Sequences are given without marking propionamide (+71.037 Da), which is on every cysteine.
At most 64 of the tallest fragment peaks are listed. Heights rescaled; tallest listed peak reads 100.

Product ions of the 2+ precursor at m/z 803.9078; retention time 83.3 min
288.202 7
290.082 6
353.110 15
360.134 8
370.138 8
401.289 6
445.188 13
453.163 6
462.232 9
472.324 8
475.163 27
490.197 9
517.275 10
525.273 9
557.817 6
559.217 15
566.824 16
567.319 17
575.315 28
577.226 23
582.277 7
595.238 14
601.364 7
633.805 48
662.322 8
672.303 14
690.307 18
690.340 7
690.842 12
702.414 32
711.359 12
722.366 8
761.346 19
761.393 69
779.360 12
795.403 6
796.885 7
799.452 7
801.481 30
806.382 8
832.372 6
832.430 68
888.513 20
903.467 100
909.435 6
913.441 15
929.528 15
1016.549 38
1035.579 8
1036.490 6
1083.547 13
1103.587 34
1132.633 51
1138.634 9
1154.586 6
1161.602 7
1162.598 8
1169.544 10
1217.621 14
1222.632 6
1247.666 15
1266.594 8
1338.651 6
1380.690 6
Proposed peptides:
1. ANCDPFSVTEALIR | confident, 99%
Modified residues: only the fixed ones; Chemical formula: C69H111N19O23S; Calculated monoisotopic mass: 1605.7821 Da; Error: +11.8 ppm; Explained intensity: 24%; Bond coverage: 11 of 13; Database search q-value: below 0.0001; Protein match: Glutamine synthetase (GLUL, P15104); Residues: 344-357; Organism: Homo sapiens; Cleavage: one end was not made by the enzyme; Order not fixed by the main ion series: A1-N2, I13-R14
Identified fragments:
ion	m/z
y10	1132.633
y6	702.414
y7	801.481
b4	475.163
y8	888.513
y10^2	566.824
y11	1247.666
y12^2	711.359
y4	472.324
b3	360.134
y9	1035.579
y5	601.364
y2	288.202
y10-H2O^2	557.817
y3	401.289

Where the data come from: Biological source: Homo sapiens. The sample: material: cerebral cortex; clinical group: chronic traumatic encephalopathy; extract: sarkosyl-insoluble fraction. Digestion: trypsin. Mass spectrometer: timsTOF Pro.